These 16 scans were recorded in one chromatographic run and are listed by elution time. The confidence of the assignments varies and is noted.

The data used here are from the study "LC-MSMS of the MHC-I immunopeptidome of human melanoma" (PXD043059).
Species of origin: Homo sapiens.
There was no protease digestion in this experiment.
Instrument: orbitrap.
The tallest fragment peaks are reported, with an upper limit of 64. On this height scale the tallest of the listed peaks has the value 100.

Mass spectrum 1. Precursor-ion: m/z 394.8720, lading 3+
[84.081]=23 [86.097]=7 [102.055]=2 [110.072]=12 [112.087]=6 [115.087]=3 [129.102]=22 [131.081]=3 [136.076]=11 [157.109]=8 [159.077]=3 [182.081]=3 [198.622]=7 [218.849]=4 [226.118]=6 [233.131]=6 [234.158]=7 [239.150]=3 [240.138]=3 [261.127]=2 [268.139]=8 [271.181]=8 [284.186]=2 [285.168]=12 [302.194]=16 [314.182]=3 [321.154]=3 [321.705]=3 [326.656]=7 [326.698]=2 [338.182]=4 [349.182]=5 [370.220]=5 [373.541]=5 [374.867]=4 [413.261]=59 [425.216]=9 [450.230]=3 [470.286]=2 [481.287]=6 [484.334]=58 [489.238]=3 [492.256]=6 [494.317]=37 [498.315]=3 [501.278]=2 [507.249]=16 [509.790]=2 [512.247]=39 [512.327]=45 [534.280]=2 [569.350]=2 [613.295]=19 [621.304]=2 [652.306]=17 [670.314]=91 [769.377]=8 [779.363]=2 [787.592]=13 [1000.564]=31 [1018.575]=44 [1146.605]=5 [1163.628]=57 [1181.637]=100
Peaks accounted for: none made
Match: none found
Part of the spectrum fits: RQKVGTSSRY (3+, m/z 394.55): 182.08: y1, 285.17: b2, 338.18: y2, 413.26: b3, 425.22: y3, 512.25: y4, 512.33: b4, 569.35: b5, 613.30: y5, 670.31: y6, 1000.56: b9

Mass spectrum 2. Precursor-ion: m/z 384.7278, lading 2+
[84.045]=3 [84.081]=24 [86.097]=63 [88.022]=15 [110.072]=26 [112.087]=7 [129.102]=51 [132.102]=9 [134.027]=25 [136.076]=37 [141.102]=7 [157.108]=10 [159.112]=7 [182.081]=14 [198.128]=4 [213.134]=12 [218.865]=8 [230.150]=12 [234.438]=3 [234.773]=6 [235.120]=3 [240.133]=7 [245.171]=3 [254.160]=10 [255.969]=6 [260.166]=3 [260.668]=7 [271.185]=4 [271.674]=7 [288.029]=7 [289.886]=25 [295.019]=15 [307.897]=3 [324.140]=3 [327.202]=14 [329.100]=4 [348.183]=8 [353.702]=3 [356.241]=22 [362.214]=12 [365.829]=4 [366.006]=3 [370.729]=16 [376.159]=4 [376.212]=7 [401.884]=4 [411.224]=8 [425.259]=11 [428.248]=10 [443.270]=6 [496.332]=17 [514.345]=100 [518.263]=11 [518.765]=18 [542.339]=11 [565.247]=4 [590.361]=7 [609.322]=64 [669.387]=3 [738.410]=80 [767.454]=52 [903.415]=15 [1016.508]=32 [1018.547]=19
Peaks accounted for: none made
Match: not identified

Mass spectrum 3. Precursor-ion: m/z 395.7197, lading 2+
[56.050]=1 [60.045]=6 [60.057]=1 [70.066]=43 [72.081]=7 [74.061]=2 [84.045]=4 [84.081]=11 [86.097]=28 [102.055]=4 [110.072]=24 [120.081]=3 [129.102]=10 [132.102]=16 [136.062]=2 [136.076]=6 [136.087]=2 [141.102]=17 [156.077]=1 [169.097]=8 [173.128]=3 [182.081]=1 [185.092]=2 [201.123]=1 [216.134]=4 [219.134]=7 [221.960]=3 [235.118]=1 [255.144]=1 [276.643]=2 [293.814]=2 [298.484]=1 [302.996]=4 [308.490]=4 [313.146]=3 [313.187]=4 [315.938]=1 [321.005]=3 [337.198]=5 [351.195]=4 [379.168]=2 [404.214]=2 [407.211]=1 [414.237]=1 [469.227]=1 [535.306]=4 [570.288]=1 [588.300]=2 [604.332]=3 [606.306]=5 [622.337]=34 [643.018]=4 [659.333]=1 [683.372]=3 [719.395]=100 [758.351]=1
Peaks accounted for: 719.40: y7, 70.07: imm P, 622.34: y6, 86.10: imm L/I, 141.10: a2, 132.10: y1, 84.08: imm K-NH3, 169.10: b2, 219.13: y2, 60.05: imm S, 216.13: int SK, 535.31: y5, 351.20: y7-H2O++, 313.19: int PSK, 604.33: y6-H2O, 74.06: imm T, 185.09: int PS, 588.30: int PSKTSS, 404.21: int SKTS, 659.33: b7, 407.21: y4, 201.12: y2-H2O
Match: APSKTSSL, 0.95

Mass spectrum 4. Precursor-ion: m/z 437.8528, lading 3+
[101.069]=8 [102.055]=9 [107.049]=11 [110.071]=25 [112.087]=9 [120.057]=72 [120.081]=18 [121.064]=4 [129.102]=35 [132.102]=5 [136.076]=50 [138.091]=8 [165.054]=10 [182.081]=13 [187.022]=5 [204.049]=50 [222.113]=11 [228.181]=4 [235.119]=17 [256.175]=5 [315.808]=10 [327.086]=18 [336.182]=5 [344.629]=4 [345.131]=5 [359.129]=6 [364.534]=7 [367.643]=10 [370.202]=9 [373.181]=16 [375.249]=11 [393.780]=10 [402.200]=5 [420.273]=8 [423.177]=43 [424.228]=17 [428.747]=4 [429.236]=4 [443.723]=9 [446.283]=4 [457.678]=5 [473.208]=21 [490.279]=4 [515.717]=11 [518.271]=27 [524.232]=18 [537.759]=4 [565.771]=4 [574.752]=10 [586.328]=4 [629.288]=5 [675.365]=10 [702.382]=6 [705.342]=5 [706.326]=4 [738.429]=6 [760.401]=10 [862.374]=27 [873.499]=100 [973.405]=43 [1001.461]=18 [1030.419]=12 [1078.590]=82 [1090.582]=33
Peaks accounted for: none made
Match: unknown

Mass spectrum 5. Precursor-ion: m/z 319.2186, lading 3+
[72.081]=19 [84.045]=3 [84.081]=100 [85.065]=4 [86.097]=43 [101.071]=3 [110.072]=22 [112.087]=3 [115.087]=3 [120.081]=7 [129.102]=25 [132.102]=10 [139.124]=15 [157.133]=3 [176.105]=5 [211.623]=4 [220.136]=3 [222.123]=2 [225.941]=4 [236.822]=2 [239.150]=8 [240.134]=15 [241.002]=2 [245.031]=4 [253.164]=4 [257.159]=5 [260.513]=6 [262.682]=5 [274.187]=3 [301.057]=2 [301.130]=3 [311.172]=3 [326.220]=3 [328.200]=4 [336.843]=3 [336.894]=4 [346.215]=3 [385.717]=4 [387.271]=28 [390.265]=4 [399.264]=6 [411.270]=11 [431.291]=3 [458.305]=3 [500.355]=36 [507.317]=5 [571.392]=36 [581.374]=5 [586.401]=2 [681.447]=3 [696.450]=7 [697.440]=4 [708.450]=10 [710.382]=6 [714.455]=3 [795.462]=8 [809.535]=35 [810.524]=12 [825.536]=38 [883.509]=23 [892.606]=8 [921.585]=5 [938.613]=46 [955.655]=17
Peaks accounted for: 84.08: imm K-NH3, 86.10: imm L/I, 571.39: y5, 500.36: y4, 387.27: y3, 72.08: imm V, 240.13: b2-NH3, 810.52: y7-NH3, 708.45: b6-NH3, 132.10: y1, 239.15: b2-H2O, 120.08: b2-H2O++, 257.16: b2, 328.20: int QKA, 84.05: imm Q-NH3, 220.14: b4-NH3++, 112.09: imm R-NH3, 101.07: imm Q
Match: KQKALRVL, 0.98

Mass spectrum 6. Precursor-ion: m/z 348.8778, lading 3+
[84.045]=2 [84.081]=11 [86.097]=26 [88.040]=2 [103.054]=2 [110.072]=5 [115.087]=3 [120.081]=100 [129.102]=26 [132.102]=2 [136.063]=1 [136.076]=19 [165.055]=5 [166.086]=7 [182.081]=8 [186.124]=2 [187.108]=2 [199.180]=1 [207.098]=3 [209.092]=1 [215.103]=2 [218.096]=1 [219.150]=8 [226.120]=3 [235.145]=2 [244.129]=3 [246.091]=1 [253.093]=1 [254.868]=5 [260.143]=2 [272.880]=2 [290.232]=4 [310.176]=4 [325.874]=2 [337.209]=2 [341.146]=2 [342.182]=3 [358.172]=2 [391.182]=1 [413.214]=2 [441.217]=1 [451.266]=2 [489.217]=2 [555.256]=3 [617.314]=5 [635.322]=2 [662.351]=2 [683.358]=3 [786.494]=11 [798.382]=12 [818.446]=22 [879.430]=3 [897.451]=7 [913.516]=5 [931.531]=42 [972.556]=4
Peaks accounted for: 931.53: y8, 86.10: imm L/I, 818.45: y7, 913.52: b8, 662.35: y6, 132.10: y1, 84.05: imm E-H2O, 199.18: a2
Match: LLREGTRSL, 0.40

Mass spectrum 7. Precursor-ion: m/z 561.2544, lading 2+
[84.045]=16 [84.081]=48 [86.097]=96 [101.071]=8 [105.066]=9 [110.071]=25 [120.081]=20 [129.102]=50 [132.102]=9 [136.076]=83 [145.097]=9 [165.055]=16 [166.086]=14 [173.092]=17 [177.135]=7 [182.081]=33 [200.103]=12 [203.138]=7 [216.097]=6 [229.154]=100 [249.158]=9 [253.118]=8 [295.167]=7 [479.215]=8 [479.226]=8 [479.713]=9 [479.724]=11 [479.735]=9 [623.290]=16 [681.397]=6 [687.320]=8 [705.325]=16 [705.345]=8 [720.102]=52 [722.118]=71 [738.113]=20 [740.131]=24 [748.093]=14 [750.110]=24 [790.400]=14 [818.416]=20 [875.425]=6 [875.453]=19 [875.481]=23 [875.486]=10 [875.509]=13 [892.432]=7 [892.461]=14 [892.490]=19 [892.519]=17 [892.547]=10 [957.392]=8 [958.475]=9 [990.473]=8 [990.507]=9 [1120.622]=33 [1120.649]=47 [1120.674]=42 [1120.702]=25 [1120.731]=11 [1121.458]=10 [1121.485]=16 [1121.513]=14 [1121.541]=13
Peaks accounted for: none made
Match: not identified

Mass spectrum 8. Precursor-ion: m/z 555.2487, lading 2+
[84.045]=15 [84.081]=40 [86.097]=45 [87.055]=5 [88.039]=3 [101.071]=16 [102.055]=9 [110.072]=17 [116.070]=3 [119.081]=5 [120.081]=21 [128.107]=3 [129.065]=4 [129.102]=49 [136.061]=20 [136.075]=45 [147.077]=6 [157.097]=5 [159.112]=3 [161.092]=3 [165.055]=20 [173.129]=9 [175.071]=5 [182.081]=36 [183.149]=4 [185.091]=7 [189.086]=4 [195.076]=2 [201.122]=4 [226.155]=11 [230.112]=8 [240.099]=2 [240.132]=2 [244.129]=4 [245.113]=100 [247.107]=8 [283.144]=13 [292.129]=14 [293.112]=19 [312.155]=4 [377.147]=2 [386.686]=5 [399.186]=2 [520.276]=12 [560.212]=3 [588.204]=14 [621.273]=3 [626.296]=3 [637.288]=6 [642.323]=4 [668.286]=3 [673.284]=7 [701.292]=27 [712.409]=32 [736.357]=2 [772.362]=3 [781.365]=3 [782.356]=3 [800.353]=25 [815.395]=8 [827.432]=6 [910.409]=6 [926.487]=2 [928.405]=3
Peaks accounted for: 86.10: imm L/I, 136.08: imm Y, 182.08: y1, 701.29: b6, 800.35: b7, 293.11: y2-NH3, 110.07: imm H, 101.07: imm Q, 84.05: imm E-H2O, 292.13: y2-H2O, 588.20: b5, 102.06: imm E, 910.41: b8-H2O, 147.08: a2, 637.29: b6-CH4SO, 175.07: b2, 642.32: y5-NH3, 560.21: a5, 928.41: b8, 772.36: a7, 782.36: b7-H2O, 736.36: b7-CH4SO
Match: SSM[Oxidation]EHLVQY, 0.80

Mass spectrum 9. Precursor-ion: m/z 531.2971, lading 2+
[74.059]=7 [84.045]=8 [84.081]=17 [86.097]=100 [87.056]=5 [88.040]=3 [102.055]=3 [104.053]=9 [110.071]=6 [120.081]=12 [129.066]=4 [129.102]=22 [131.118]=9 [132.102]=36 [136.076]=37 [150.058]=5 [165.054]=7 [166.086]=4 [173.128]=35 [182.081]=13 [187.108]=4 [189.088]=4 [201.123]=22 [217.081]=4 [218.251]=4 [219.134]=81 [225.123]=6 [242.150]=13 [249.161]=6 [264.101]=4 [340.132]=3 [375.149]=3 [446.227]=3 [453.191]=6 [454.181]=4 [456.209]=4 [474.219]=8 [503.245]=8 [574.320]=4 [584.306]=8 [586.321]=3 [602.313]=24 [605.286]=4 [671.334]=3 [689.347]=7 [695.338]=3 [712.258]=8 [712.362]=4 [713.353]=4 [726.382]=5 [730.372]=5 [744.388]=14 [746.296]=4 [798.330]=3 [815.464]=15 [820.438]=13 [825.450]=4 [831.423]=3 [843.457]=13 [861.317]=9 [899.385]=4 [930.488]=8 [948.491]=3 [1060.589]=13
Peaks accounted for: 86.10: imm L/I, 219.13: y2, 132.10: y1, 201.12: y2-H2O, 84.08: imm K-NH3, 815.46: a8, 744.39: b7, 820.44: y8, 242.15: b2, 843.46: b8, 930.49: b9, 84.05: imm Q-NH3, 74.06: imm T, 225.12: b2-NH3, 726.38: b7-H2O, 217.08: int TD, 825.45: b8-H2O, 189.09: int TD-CO, 187.11: int VS, 446.23: int KTDT, 948.49: y9, 88.04: imm D, 586.32: b5, 375.15: int TDTG
Match: IQKTDTGVSL, 0.98

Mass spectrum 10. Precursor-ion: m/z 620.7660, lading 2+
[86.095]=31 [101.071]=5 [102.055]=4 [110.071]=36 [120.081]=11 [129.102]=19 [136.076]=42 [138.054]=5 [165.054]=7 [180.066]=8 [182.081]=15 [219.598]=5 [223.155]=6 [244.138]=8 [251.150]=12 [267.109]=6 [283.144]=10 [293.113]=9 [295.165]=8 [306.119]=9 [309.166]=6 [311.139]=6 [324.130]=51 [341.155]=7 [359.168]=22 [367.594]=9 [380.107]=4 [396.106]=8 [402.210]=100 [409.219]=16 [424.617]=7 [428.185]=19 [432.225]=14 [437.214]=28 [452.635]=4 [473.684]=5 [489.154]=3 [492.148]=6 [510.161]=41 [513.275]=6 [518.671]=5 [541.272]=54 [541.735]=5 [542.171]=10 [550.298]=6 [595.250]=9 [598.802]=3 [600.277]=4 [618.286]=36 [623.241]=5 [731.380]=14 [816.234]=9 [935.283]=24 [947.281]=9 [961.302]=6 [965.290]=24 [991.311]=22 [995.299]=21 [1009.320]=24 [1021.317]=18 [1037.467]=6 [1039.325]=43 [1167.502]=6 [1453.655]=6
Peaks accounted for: none made
Match: unidentified

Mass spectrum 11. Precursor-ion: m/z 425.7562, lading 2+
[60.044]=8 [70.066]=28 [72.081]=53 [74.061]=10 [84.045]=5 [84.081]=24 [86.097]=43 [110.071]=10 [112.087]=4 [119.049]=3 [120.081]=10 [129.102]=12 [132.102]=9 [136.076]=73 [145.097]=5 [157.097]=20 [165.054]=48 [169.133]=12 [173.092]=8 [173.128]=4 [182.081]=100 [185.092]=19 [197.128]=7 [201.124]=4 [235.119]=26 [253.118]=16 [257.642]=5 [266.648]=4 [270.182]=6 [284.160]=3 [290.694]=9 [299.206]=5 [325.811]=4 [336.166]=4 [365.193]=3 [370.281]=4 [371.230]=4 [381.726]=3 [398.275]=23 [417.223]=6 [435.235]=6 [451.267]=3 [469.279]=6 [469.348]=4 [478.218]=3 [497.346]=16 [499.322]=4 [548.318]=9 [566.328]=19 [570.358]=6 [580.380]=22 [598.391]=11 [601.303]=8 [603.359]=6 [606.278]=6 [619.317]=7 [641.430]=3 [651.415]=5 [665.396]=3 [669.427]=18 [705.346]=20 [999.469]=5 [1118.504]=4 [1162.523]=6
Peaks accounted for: 182.08: y1, 136.08: imm Y, 72.08: imm V, 86.10: imm L/I, 84.08: imm K-NH3, 398.28: b4, 580.38: b6-H2O, 669.43: b7, 253.12: y2, 497.35: b5, 598.39: b6, 74.06: imm T, 290.69: b6-H2O++, 173.09: int TA, 270.18: int GIV, 145.10: int TA-CO, 651.42: b7-H2O, 299.21: b3, 469.35: a5, 173.13: int VT-CO, 370.28: a4, 371.23: int VVTA, 201.12: int VT, 641.43: a7
Match: KGIVVTAY, 0.98

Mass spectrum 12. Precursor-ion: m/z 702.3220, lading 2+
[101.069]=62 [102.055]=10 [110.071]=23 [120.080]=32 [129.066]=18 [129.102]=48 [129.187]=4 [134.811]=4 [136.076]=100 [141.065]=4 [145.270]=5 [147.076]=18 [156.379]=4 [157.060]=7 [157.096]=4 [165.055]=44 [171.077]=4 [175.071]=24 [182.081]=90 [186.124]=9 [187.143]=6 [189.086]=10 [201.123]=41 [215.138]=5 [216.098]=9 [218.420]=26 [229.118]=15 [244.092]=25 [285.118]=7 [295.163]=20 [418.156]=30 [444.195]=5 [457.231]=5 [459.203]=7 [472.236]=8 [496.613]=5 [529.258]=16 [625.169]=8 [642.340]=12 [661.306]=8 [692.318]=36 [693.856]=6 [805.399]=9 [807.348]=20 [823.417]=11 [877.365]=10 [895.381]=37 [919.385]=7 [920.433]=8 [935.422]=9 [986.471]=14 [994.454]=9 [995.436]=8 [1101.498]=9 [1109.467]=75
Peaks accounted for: 136.08: imm Y, 182.08: y1, 1109.47: b10, 201.12: int EV-CO, 895.38: b8, 418.16: b4, 244.09: int QD, 175.07: b2, 295.16: y2, 147.08: a2, 229.12: int EV, 986.47: y8, 823.42: y7, 102.06: imm E, 877.37: b8-H2O, 805.40: y7-H2O, 1101.50: y9, 186.12: int GK, 216.10: int SQ, 994.45: b9, 472.24: int KEVD, 157.06: b2-H2O, 285.12: b3-H2O, 457.23: int EVDL
Match: SSQDYGKEVDLY, 0.99

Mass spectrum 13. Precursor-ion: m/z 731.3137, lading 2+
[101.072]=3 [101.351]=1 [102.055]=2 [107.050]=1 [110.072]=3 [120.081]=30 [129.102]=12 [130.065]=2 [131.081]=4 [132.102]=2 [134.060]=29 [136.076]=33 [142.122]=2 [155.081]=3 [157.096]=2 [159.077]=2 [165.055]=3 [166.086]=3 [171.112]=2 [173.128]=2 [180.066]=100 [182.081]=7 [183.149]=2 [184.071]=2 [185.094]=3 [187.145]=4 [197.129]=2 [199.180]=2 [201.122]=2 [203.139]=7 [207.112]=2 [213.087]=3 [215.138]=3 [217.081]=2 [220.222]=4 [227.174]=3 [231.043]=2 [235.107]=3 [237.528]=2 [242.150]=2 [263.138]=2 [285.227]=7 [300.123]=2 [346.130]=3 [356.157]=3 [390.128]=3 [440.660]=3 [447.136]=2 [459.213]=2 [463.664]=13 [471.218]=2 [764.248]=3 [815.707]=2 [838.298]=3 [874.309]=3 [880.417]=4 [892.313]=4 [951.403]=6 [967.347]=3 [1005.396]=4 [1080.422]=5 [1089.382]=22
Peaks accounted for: none made
Match: none found

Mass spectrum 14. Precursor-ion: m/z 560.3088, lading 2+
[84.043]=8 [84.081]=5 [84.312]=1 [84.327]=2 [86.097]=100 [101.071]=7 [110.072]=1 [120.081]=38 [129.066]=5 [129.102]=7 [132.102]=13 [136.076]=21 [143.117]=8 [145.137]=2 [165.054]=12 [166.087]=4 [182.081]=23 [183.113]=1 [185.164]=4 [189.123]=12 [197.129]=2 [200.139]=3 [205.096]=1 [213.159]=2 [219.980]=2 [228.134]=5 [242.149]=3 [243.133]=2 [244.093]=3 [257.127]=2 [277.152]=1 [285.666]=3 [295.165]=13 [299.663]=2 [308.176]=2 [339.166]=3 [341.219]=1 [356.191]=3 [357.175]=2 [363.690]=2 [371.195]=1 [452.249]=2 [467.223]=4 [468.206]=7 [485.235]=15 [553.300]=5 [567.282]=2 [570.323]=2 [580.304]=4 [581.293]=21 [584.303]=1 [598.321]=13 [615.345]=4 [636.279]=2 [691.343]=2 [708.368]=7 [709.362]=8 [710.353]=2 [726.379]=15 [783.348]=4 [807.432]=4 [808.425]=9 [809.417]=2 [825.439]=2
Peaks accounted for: 86.10: imm L/I, 182.08: y1, 581.29: b5-NH3, 136.08: imm Y, 485.24: b4, 726.38: b6, 295.17: y2, 598.32: b5, 808.43: b7-NH3, 709.36: b6-NH3, 84.04: imm E-H2O, 101.07: a1, 468.21: b4-NH3, 708.37: b6-H2O, 228.13: int NI, 185.16: int VL-CO, 807.43: b7-H2O, 467.22: b4-H2O, 580.30: b5-H2O, 242.15: b2, 356.19: int NIQ, 200.14: int NI-CO, 339.17: int LEN-H2O, 244.09: int EN, 825.44: b7, 570.32: a5, 357.18: int LEN, 213.16: int VL, 243.13: int LE, 371.20: b3, 341.22: int IQV, 277.15: y2-H2O
Match: QLENIQVLY, 0.99

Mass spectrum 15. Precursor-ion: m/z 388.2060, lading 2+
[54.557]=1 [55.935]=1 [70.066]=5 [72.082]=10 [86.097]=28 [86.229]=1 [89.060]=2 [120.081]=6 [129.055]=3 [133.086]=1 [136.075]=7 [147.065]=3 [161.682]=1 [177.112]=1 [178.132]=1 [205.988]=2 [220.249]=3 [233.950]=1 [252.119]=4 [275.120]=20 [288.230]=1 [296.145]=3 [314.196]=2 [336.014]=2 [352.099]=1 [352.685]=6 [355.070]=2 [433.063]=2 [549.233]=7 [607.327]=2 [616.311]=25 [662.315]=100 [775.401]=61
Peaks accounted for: none made
Match: unassigned

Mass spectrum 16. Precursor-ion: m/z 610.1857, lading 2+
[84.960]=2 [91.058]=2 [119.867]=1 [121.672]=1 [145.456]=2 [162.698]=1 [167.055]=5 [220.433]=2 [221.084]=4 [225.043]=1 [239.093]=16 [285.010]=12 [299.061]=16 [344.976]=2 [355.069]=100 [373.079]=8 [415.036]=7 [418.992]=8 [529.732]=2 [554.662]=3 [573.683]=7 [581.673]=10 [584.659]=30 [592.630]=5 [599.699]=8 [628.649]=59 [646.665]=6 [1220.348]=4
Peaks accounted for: none made
Match: none found